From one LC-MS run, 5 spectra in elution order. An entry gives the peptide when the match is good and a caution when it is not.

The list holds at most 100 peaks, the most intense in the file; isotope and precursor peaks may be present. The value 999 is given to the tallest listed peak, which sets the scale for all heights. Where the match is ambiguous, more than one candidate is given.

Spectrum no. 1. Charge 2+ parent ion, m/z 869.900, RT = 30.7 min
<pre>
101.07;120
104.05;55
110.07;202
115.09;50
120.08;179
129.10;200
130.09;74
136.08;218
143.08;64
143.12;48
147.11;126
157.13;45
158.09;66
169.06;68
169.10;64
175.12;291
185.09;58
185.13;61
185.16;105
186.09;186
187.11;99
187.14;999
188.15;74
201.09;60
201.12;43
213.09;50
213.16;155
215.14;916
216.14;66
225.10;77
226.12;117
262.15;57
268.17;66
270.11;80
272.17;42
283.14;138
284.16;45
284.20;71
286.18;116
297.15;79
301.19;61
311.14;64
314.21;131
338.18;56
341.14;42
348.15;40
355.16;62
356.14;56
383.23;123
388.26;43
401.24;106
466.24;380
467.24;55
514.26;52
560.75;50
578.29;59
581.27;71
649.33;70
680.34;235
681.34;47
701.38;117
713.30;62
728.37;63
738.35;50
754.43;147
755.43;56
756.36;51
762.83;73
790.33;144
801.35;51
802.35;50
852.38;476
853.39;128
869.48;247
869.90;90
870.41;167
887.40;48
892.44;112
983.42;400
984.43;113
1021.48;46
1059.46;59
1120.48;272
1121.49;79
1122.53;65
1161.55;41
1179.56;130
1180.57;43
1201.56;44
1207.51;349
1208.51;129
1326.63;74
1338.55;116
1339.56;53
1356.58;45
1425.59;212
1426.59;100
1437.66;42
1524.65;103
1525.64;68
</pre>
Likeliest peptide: TIVSMSHMGDVDQYR
Est. probability: 0.99
Observed mass: 1737.785 Da
Labelled peaks:
ion	m/z
y1	175.12
y2	338.18
y3	466.24
y4	581.27
y5	680.34
y7	852.38
y8	983.42
y9	1120.48
y9++	560.75
y10	1207.51
y11	1338.55
y12	1425.59
y12++	713.30
y13	1524.65
y13++	762.83
b2	215.14
b3	314.21
b4	401.24
b7	756.36
b8	887.40
b10	1059.46
y1-NH3	158.09
b4-H2O	383.23
b7-H2O	738.35
a2	187.14
a7	728.37
parent++	869.90
internal VS-H2O	169.10
internal IV-CO	185.16
internal VS	187.11
internal IV	213.16
internal SH	225.10
internal MSH	356.14
Imm-Q	101.07
Imm-M	104.05
Imm-H	110.07
Imm-Y	136.08
a2 13C	188.15
b2 13C	216.14
y3 13C	467.24
y5 13C	681.34
y7 13C	853.39
parent++ 13C	870.41
y8 13C	984.43
y9 13C	1121.49
y10 13C	1208.51
y11 13C	1339.56
y12 13C	1426.59

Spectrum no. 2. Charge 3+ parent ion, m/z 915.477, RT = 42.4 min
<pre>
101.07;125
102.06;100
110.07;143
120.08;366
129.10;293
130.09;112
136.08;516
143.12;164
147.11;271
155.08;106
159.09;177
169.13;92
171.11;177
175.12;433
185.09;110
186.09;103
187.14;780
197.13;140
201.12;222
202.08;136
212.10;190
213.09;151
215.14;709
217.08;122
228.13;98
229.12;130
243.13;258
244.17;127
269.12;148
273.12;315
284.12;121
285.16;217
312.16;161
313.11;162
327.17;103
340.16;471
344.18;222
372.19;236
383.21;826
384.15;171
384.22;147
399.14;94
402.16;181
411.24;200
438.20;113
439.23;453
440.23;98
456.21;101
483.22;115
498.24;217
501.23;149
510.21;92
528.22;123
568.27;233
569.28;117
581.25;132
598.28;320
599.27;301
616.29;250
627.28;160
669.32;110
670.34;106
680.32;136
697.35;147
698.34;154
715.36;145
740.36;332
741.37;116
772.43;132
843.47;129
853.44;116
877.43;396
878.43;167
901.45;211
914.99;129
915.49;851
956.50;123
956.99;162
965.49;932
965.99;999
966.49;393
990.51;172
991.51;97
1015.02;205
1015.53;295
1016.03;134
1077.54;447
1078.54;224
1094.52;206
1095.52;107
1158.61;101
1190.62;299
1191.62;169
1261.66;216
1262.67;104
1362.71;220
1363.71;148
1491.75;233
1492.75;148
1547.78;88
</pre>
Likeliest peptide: TLESNAVVPGGGAVETALSLHLEDHAR at M+1
Est. probability: 0.99
Source protein: T-complex protein 1 subunit alpha (PCOR1329_LOCUS52851, A0ABN9V0R7)
Observed mass: 2743.409 Da (M+1 peak)
Labelled peaks:
ion	m/z
y1	175.12
y3	383.21
y4	498.24
y5	627.28
y6	740.36
y7	877.43
y8	990.51
y9	1077.54
y10	1190.62
y11	1261.66
y12	1362.71
y13	1491.75
y19++	965.49
y20++	1015.02
b2	215.14
b3	344.18
b6	616.29
b7	715.36
b2-H2O	197.13
b5-NH3	528.22
b6-H2O	598.28
b6-NH3	599.27
b7-H2O	697.35
b7-NH3	698.34
a2	187.14
internal AV-CO	143.12
internal PG	155.08
internal AV	171.11
internal NA	186.09
internal LS	201.12
internal SN	202.08
internal PGG	212.10
internal ES	217.08
internal GAV	228.13
internal VE	229.12
internal LE	243.13
internal PGGG	269.12
internal SNA	273.12
internal NAV	285.16
internal PGGGA	340.16
internal SNAV	372.19
internal NAVV	384.22
internal ESNA	402.16
internal PGGGAV	439.23
Imm-E	102.06
Imm-H	110.07
internal PGGGAV 13C	440.23
y6 13C	741.37
y7 13C	878.43
y19++ 13C	965.99
y19++ 13C2	966.49
y8 13C	991.51
y20++ 13C	1015.53
y20++ 13C2	1016.03
y9 13C	1078.54
y10 13C	1191.62
y11 13C	1262.67
y12 13C	1363.71
y13 13C	1492.75

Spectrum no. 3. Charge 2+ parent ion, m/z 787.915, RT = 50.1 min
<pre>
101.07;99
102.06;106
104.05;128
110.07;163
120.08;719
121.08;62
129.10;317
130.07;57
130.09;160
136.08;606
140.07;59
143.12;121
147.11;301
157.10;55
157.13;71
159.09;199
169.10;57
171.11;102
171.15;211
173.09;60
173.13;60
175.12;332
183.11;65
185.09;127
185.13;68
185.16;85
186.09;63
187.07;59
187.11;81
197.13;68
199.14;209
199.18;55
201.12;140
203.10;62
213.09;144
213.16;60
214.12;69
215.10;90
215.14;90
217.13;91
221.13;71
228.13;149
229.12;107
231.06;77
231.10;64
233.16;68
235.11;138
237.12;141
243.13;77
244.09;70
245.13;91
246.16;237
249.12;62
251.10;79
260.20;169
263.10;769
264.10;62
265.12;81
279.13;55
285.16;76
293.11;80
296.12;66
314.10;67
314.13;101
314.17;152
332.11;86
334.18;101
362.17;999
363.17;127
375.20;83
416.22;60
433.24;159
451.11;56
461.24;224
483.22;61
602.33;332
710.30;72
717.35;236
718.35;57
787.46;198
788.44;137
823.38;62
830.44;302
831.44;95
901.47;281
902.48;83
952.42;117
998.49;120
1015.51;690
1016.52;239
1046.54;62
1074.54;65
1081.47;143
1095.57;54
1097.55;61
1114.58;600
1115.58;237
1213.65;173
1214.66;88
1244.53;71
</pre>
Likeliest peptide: no peptide assigned
Observed mass: 1573.815 Da

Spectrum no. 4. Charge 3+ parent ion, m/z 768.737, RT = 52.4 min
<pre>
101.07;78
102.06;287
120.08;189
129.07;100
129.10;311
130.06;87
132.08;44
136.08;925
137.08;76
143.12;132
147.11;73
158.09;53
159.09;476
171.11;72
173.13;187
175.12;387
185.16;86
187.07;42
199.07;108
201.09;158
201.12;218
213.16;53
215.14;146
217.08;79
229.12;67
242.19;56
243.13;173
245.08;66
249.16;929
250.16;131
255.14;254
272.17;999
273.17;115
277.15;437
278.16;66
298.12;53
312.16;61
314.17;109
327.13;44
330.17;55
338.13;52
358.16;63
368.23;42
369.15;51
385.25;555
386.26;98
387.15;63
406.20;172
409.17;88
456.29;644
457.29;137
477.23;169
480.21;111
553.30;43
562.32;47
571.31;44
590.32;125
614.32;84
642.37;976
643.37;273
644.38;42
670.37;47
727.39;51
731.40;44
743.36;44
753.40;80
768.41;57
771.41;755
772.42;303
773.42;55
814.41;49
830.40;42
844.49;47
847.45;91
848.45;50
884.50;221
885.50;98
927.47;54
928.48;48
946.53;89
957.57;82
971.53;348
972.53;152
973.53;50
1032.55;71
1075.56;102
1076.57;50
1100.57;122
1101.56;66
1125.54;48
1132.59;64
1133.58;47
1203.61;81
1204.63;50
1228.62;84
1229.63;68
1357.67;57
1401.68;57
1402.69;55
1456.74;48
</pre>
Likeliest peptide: YLEAVKEVADAETLEWALPR at M+1
Est. probability: 0.99
Source protein: Uncharacterized protein (PCOR1329_LOCUS74587, A0ABN9X931)
Observed mass: 2303.189 Da (M+1 peak)
Labelled peaks:
ion	m/z
y1	175.12
y2	272.17
y3	385.25
y4	456.29
y5	642.37
y6	771.41
y7	884.50
b2	277.15
b3	406.20
b4	477.23
y1-NH3	158.09
y2-NH3	255.14
y3-NH3	368.23
y6-H2O	753.40
b13-H2O	1401.68
a2	249.16
internal AV-CO	143.12
internal AV	171.11
internal AD	187.07
internal EA	201.09
internal EV-CO	201.12
internal TL	215.14
internal EV	229.12
internal LE	243.13
internal LEA	314.17
Imm-E	102.06
Imm-Y	136.08
Imm-W	159.09
Imm-Y 13C	137.08
a2 13C	250.16
y2 13C	273.17
b2 13C	278.16
y3 13C	386.26
y4 13C	457.29
y5 13C	643.37
y5 13C2	644.38
y6 13C	772.42
y6 13C2	773.42
y7 13C	885.50
b13-H2O 13C	1402.69

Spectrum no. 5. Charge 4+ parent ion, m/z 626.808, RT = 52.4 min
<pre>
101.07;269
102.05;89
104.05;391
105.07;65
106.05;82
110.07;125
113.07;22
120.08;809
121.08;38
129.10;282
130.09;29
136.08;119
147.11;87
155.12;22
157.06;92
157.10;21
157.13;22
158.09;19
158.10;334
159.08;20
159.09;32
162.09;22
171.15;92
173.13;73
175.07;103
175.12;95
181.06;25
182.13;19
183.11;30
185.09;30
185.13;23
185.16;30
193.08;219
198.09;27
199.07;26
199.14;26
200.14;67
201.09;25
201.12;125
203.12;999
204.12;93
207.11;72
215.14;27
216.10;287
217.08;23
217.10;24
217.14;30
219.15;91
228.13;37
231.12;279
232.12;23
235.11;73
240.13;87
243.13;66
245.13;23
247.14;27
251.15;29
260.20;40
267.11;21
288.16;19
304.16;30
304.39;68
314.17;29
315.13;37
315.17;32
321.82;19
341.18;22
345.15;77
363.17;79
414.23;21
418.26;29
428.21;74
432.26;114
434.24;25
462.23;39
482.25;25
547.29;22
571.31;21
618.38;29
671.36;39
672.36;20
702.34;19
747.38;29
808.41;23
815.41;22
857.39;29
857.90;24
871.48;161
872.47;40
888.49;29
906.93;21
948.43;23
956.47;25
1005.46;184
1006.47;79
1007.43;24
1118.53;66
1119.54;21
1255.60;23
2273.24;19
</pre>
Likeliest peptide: unidentified
Observed mass: 2503.203 Da

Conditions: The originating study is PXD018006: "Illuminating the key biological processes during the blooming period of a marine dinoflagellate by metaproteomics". The sample analysed here came from Prorocentrum donghaiense. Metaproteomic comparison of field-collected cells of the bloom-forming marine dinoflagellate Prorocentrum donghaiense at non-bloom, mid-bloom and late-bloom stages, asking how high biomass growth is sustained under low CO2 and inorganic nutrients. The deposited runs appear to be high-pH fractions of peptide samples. Conditions of this sample: material: cells (field phytoplankton); setting: coastal sea, dinoflagellate bloom area; extract: tryptic peptides, high-pH reversed-phase fraction. Digestion of the proteins employed trypsin. Instrument: Q Exactive HF, HCD.